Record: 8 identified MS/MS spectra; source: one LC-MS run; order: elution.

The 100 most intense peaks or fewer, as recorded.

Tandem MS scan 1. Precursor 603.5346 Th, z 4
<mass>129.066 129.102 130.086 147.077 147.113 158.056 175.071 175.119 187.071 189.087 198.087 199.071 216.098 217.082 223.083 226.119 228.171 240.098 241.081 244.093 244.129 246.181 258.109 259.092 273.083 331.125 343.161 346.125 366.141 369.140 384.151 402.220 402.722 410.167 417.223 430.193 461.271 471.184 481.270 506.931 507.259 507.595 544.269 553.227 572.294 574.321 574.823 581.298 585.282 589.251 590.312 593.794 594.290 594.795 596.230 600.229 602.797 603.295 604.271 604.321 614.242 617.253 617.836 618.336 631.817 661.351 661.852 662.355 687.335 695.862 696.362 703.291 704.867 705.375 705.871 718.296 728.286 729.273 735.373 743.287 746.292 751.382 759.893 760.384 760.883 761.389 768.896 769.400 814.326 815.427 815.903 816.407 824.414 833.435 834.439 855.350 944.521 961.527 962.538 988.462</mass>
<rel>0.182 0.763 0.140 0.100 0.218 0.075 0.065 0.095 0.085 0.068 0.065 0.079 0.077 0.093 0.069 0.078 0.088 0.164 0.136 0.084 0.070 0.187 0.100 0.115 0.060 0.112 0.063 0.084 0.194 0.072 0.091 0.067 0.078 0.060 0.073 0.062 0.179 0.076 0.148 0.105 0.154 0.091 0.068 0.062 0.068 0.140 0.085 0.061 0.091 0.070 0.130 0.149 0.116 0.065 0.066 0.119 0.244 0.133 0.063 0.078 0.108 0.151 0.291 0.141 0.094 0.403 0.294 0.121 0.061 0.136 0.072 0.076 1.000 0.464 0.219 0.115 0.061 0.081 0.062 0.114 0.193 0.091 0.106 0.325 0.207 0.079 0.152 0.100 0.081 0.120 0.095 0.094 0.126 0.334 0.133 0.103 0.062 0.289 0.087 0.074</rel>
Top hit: [+43.0058]-NDKSEEEQSSSSVKKDETNVK, confident
Precursor mass error: -0.1 ppm
Backbone bonds with an ion: 15 of 20
Species: Homo sapiens
Assignments:
y1-H2O	129.102
y1-NH3	130.086
SS-CO internal	147.077
y1	147.113
b1	158.056
SS internal	175.071
SE-CO internal	189.087
QS-H2O internal	198.087
SE-H2O internal	199.071
QS internal	216.098
SE internal	217.082
y2-H2O	228.171
EQ-H2O internal	240.098
EE-H2O internal	241.081
DK internal	244.129
y2	246.181
EQ internal	258.109
EE internal	259.092
b2	273.083
SEE internal	346.125
b3-NH3	384.151
y7++	417.223
y4	461.271
b4-NH3	471.184
y8++	481.270
y10++	574.321
y10++ 13C	574.823
y5	590.312
b5-NH3	600.229
b5	617.253
y11++	617.836
y11++ 13C	618.336
y12++	661.351
y12++ 13C	661.852
y12++ 13C2	662.355
y6-H2O	687.335
y13-H2O++	695.862
y13-H2O++ 13C	696.362
y13++	704.867
y13++ 13C	705.375
y13++ 13C2	705.871
a6	718.296
b6-H2O	728.286
b6-NH3	729.273
b6	746.292
y14-H2O++	759.893
y14-NH3++	760.384
y14-NH3++ 13C	760.883
y14-NH3++ 13C2	761.389
y14++	768.896
y14++ 13C	769.400
y7-H2O	815.427
y15-H2O++	824.414
y7	833.435
y7 13C	834.439
y8	961.527
y8 13C	962.538

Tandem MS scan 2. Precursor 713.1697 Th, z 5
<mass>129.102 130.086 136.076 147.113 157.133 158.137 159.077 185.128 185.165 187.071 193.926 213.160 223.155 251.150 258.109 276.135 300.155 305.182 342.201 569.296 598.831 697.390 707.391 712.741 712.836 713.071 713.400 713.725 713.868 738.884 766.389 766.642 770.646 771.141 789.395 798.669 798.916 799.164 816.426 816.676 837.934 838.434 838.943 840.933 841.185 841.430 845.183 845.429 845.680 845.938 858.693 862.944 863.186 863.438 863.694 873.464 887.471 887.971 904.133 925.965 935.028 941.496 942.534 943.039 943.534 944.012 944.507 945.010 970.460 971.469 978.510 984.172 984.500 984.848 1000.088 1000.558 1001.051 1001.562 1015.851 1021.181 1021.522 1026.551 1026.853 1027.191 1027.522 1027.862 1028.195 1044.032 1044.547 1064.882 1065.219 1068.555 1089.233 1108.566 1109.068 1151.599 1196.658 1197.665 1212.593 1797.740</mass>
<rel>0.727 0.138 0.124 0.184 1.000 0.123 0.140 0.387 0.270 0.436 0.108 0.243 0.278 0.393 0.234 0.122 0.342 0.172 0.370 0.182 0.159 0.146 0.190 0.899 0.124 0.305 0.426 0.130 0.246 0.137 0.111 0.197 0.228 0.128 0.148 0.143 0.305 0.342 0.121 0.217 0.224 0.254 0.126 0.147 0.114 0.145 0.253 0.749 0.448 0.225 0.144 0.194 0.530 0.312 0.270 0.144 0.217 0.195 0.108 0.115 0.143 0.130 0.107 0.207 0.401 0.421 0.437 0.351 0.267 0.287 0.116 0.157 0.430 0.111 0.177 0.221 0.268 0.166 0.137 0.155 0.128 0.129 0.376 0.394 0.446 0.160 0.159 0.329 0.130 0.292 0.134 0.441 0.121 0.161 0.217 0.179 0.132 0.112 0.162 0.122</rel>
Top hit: LADALQELRAQHEDQVEQYKKELEKTYSAK, fairly confident
Precursor mass error: +0.3 ppm
Backbone bonds with an ion: 12 of 29
Species: Homo sapiens
Assignments:
y1-H2O	129.102
y1-NH3	130.086
imm(Y)	136.076
y1	147.113
a2	157.133
a2 13C	158.137
b2	185.128
ADA internal	258.109
b3	300.155
y3	305.182
y5	569.296
y10++	598.831
y6	697.390
b20+++	789.395
y24+++	984.172
y24+++ 13C	984.500
y25+++	1026.853
y25+++ 13C	1027.191
y25+++ 13C2	1027.522
y25+++ 13C3	1027.862
y17++	1044.032
y9	1068.555
y18++	1108.566
y18++ 13C	1109.068
y10	1196.658
y10 13C	1197.665

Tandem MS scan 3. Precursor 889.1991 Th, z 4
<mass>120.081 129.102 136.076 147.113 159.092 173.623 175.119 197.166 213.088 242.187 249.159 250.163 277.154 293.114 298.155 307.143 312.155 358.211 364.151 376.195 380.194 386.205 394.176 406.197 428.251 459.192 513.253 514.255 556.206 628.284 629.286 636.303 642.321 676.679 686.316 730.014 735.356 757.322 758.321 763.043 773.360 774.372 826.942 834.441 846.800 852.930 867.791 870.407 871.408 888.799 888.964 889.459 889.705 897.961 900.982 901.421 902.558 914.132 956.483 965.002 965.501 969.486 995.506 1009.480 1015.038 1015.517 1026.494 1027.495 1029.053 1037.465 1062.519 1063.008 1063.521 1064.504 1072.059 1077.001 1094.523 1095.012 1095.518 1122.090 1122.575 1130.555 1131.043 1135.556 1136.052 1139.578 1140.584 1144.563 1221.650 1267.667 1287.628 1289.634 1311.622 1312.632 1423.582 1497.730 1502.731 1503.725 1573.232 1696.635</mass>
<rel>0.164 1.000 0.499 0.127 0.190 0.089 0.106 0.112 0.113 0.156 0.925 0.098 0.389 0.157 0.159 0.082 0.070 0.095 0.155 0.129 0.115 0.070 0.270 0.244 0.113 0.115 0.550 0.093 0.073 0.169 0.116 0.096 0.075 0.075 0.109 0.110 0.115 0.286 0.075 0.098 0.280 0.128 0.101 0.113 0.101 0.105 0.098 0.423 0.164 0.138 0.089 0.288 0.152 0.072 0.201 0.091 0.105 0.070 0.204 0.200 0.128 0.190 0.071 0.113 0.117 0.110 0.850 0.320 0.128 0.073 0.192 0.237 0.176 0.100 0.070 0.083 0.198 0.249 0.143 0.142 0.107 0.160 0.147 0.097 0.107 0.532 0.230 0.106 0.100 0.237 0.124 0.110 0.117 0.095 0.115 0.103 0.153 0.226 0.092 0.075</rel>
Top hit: KIADDKYNDTFWKEFGTNIKLGVIEDHSNR, confident
Precursor mass error: +1.0 ppm
Backbone bonds with an ion: 17 of 29
Species: Homo sapiens
Assignments:
imm(F)	120.081
imm(Y)	136.076
imm(W)	159.092
y1	175.119
b2	242.187
DTF internal	364.151
y3	376.195
GTNI internal	386.205
b4	428.251
y4	513.253
y4 13C	514.255
y5	628.284
y5 13C	629.286
y6	757.322
y6 13C	758.321
b19+++	763.043
y15++	826.942
b7	834.441
y7	870.407
y7 13C	871.408
y17-NH3++	956.483
y17++	965.002
y17++ 13C	965.501
y8	969.486
y9-NH3	1009.480
y9	1026.494
y9 13C	1027.495
y18++	1029.053
y19++	1122.090
b19-NH3++	1135.556
b19-NH3++ 13C	1136.052
y10	1139.578
y10 13C	1140.584
y11	1267.667
b11	1311.622
b11 13C	1312.632

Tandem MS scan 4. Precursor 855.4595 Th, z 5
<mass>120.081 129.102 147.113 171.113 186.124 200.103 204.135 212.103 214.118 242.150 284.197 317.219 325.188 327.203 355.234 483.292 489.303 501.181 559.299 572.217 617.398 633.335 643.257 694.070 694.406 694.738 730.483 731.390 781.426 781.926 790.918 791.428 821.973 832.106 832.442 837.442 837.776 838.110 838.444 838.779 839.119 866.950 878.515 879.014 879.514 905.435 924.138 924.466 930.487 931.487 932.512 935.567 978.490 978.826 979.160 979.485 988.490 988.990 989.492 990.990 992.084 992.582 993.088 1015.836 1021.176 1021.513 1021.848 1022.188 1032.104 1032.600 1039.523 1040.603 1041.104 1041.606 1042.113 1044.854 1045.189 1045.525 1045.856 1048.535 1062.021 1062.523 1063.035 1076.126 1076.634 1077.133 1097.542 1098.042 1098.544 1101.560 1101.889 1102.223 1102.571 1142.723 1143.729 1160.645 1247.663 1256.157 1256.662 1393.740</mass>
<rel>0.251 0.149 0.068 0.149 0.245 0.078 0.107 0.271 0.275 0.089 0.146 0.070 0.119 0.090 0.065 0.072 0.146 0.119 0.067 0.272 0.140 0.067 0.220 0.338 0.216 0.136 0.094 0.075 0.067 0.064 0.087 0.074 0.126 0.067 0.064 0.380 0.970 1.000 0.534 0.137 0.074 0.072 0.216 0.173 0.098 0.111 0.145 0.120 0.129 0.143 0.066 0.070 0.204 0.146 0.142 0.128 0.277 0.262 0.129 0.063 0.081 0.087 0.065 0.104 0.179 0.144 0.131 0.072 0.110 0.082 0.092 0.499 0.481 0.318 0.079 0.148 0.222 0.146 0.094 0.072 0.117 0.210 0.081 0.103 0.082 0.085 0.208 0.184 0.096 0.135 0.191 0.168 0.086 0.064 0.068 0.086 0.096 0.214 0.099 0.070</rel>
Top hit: NVIKEKYGKDATNVGDEGGFAPNILENKEGLELLKTAIGK, confident
Precursor mass error: -0.7 ppm
Backbone bonds with an ion: 18 of 39
Species: Homo sapiens
Assignments:
imm(F)	120.081
y1-H2O	129.102
y1	147.113
a2	186.124
y2	204.135
b2	214.118
AIG internal	242.150
y3	317.219
PNI internal	325.188
b3	327.203
y5	489.303
y6	617.398
y19+++	694.070
y19+++ 13C	694.406
y19+++ 13C2	694.738
y7	730.483
b13++	731.390
y15++	821.973
b16++	866.950
y16++	878.515
y16++ 13C	879.014
y16++ 13C2	879.514
b8	932.512
b19++	988.490
b19++ 13C	988.990
b19++ 13C2	989.492
y18++	992.084
y18++ 13C	992.582
y18++ 13C2	993.088
y19-NH3++	1032.104
y19-NH3++ 13C	1032.600
y19++	1040.603
y19++ 13C	1041.104
y19++ 13C2	1041.606
y19++ 13C3	1042.113
b20++	1062.021
b20++ 13C	1062.523
y20++	1076.126
y20++ 13C	1076.634
y20++ 13C2	1077.133
b21++	1097.542
b21++ 13C	1098.042
b21++ 13C2	1098.544
y11	1142.723
y11 13C	1143.729

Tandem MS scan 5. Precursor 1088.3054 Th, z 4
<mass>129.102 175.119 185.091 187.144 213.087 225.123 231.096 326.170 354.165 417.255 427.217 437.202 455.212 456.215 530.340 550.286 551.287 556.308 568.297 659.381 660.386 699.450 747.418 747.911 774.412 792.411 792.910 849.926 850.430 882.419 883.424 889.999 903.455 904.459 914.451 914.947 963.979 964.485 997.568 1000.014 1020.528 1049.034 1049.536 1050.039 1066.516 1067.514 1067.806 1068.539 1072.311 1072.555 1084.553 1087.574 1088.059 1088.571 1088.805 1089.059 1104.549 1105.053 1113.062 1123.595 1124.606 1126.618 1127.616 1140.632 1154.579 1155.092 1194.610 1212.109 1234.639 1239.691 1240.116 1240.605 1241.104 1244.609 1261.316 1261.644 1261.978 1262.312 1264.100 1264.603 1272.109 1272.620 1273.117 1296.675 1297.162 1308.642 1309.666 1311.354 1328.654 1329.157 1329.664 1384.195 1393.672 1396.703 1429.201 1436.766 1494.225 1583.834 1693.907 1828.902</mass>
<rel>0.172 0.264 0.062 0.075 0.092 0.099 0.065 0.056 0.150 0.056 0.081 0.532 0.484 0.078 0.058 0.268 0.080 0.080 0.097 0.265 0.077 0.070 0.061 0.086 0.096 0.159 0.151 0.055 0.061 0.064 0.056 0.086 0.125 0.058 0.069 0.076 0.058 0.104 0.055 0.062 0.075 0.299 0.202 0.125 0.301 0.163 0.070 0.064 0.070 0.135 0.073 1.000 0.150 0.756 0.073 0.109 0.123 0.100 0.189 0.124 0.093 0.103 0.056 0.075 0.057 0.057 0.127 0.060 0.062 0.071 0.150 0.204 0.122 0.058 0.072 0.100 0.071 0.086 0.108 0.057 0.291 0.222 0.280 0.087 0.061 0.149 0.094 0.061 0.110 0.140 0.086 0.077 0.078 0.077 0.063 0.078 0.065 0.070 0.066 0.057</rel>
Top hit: QLETLGQEKLKLEAELGNMQGLVEDFKNKYEDEINKR, fairly confident
Precursor mass error: -6.6 ppm
Backbone bonds with an ion: 19 of 36
Species: Homo sapiens
Assignments:
y1	175.119
ET-H2O internal	213.087
b2-NH3	225.123
ET internal	231.096
b3-NH3	354.165
y3	417.255
b4-NH3	455.212
b4-NH3 13C	456.215
y4	530.340
b5-NH3	568.297
y5	659.381
y5 13C	660.386
b13-NH3++	747.418
y6	774.412
y12++	792.411
y12++ 13C	792.910
y13++	849.926
y13++ 13C	850.430
b8-NH3	882.419
b8-NH3 13C	883.424
y7	903.455
y7 13C	904.459
y14++	914.451
y14++ 13C	914.947
y15++	963.979
y15++ 13C	964.485
y16++	1020.528
y17++	1049.034
y17++ 13C	1049.536
y17++ 13C2	1050.039
y8	1066.516
y8 13C	1067.514
y18-NH3++	1104.549
y18-NH3++ 13C	1105.053
y18++	1113.062
b10-NH3	1123.595
b10-NH3 13C	1124.606
b10	1140.632
y9	1194.610
y21++	1264.100
y21++ 13C	1264.603
y10	1308.642
b25++	1384.195
y11	1436.766
y12	1583.834
b15-NH3	1693.907

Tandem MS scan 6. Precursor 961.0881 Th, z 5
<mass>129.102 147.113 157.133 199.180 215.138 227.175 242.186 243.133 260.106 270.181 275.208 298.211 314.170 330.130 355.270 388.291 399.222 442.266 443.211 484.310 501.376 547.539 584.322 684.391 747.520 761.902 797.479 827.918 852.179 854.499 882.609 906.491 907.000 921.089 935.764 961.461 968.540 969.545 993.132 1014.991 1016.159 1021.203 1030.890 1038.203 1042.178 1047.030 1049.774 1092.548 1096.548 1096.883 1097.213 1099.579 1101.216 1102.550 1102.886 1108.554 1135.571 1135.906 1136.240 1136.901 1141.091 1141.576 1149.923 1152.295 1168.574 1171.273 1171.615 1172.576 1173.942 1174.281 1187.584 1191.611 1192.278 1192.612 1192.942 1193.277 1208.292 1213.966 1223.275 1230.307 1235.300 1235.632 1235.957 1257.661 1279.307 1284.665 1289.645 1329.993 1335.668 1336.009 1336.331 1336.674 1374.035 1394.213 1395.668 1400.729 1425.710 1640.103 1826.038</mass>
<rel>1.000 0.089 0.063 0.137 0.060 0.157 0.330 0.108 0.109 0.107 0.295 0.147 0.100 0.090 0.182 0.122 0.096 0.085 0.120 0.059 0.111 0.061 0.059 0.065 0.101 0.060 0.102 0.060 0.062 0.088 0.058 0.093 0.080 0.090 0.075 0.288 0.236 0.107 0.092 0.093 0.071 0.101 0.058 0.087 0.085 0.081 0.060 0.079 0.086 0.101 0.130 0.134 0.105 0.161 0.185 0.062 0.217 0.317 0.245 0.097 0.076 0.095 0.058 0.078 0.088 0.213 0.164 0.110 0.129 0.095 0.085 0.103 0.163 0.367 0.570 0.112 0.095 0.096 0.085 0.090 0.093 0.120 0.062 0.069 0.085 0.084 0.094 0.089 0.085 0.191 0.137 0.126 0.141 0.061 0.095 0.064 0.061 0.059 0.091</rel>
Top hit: LKLEAELGNMQGLVEDFKNKYEDEINKRTEM[+15.9949]ENEFVLIKK, fairly confident
Precursor mass error: -6.5 ppm
Backbone bonds with an ion: 18 of 39
Species: Homo sapiens
Assignments:
y1-H2O	129.102
y1	147.113
b2	242.186
GLV internal	270.181
y2	275.208
LEA internal	314.170
EAE internal	330.130
b3	355.270
y3	388.291
GLVE internal	399.222
KLEA internal	442.266
LEAE internal	443.211
b4	484.310
y4	501.376
b6	684.391
y6	747.520
b7	797.479
b8	854.499
b9	968.540
b9 13C	969.545
y24+++	1021.203
b10	1099.579
b28+++	1102.550
b28+++ 13C	1102.886
y27+++	1135.571
y27+++ 13C	1135.906
y27+++ 13C2	1136.240
y29+++	1192.278
y29+++ 13C	1192.612
y29+++ 13C2	1192.942
y29+++ 13C3	1193.277
b12	1284.665
y33+++	1335.668
y33+++ 13C	1336.009

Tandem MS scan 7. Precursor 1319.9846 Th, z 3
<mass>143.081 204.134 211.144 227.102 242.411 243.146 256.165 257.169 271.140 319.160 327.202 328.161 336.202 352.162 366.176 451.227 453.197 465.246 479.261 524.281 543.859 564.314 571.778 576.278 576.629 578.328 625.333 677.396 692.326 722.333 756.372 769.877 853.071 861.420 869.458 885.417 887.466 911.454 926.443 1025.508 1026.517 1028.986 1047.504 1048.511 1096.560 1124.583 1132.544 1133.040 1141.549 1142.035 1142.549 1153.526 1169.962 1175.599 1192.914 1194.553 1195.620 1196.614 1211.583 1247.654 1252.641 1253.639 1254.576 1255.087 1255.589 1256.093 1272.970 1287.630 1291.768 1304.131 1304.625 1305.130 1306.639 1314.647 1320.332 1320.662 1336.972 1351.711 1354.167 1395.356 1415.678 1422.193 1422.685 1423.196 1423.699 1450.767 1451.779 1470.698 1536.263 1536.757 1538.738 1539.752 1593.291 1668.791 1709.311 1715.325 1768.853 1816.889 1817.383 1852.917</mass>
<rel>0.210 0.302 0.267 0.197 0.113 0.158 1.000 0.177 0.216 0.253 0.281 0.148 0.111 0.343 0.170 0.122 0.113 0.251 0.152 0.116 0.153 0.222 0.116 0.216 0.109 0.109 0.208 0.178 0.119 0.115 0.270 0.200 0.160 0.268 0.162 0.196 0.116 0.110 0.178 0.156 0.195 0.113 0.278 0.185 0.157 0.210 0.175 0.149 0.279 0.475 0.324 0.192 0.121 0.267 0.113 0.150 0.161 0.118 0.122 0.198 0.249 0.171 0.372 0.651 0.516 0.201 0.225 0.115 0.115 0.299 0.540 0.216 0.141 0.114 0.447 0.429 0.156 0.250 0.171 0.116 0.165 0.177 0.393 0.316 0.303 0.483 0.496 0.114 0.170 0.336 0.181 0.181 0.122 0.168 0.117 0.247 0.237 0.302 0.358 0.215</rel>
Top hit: AALAGGTTMIIDHVVPEPESSLTEAYEKWREWADGK, confident
Precursor mass error: +1.6 ppm
Backbone bonds with an ion: 18 of 35
Species: Homo sapiens
Assignments:
b2	143.081
y2	204.134
b3	256.165
b3 13C	257.169
y3	319.160
b4	327.202
HVV internal	336.202
DHV internal	352.162
IDH internal	366.176
DHVV internal	451.227
PEPE internal	453.197
IDHV internal	465.246
IIDH internal	479.261
b7-H2O	524.281
y5	576.278
b8-H2O	625.333
b9-H2O	756.372
y12++	769.877
y7	861.420
b10-H2O	869.458
b10	887.466
y8	1047.504
y8 13C	1048.511
y19-H2O++	1132.544
y19-H2O++ 13C	1133.040
y19++	1141.549
y9	1175.599
b13	1252.641
b13 13C	1253.639
y21++	1254.576
y21++ 13C	1255.087
y21++ 13C2	1255.589
y21++ 13C3	1256.093
y10-NH3	1287.630
y22++	1304.131
y10	1304.625
b14	1351.711
y24++	1422.193
y24++ 13C	1422.685
y24++ 13C2	1423.196
y24++ 13C3	1423.699
b15	1450.767
b15 13C	1451.779
y25-H2O++	1470.698
y26++	1536.263
y26++ 13C	1536.757
y12	1538.738
y12 13C	1539.752
y14	1768.853

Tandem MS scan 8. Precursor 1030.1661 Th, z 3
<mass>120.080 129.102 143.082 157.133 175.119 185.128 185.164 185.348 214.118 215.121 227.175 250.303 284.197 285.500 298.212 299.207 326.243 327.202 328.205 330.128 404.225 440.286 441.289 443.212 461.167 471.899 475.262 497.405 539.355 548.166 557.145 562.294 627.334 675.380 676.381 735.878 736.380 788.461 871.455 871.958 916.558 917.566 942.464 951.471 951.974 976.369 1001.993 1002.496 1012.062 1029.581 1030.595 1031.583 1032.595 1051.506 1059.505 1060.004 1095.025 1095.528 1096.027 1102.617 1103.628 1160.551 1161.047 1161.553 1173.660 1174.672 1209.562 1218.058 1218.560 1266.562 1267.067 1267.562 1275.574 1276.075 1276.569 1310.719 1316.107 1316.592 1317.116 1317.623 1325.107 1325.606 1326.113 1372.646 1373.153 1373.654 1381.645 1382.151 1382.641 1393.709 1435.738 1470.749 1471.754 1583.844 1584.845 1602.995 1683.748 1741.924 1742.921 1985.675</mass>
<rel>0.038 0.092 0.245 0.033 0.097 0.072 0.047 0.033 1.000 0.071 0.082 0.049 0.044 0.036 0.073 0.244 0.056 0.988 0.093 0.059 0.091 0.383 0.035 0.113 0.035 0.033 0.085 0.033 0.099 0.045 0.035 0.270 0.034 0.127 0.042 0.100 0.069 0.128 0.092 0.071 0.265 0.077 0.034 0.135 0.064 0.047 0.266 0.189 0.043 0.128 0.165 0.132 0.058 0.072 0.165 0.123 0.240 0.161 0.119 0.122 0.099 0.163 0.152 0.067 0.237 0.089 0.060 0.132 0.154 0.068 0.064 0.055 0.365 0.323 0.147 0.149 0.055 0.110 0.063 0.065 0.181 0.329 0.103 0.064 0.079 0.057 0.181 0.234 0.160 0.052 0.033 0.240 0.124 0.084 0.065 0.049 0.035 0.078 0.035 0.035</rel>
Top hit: [+43.0058]-VAILVDDMADTC[+57.0215]GTIC[+57.0215]HAADKLLSAGATR, confident
Precursor mass error: -0.7 ppm
Backbone bonds with an ion: 24 of 28
Species: Homo sapiens
Assignments:
b1	143.082
AI-CO internal	157.133
y1	175.119
AI internal	185.128
b2	214.118
b2 13C	215.121
IL internal	227.175
AIL internal	298.212
a3	299.207
ILV internal	326.243
b3	327.202
b3 13C	328.205
VDD internal	330.128
y4	404.225
b4	440.286
b4 13C	441.289
LVDD internal	443.212
VDDM internal	461.167
y5	475.262
b5	539.355
y6	562.294
y7	675.380
y7 13C	676.381
y14++	735.878
y14++ 13C	736.380
y8	788.461
y17++	871.455
y17++ 13C	871.958
y9	916.558
y9 13C	917.566
y18-H2O++	942.464
y18++	951.471
y18++ 13C	951.974
y19++	1001.993
y19++ 13C	1002.496
y20++	1059.505
y20++ 13C	1060.004
y21++	1095.025
y21++ 13C	1095.528
y21++ 13C2	1096.027
y11	1102.617
y11 13C	1103.628
y22++	1160.551
y22++ 13C	1161.047
y22++ 13C2	1161.553
y12	1173.660
y12 13C	1174.672
y23++	1218.058
y23++ 13C	1218.560
y24-H2O++	1266.562
y24-H2O++ 13C	1267.067
y24-H2O++ 13C2	1267.562
y24++	1275.574
y24++ 13C	1276.075
y24++ 13C2	1276.569
y13	1310.719
y25-H2O++	1316.107
y25-NH3++	1316.592
y25++	1325.107
y25++ 13C	1325.606
y25++ 13C2	1326.113
y26-H2O++	1372.646
y26-H2O++ 13C	1373.153
y26-H2O++ 13C2	1373.654
y26++	1381.645
y26++ 13C	1382.151
y14	1470.749
y14 13C	1471.754
y15	1583.844
y15 13C	1584.845

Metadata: In terms of species, the sample is from Homo sapiens. The sample: clinical group: histologically normal; time: fetal; material: ovary; extract: basic reversed-phase peptide fractionation; method: basic reversed-phase fractionation, LTQ Orbitrap Elite; fraction: 01. Enzyme used for proteolysis: trypsin. Spectra were acquired by HCD fragmentation.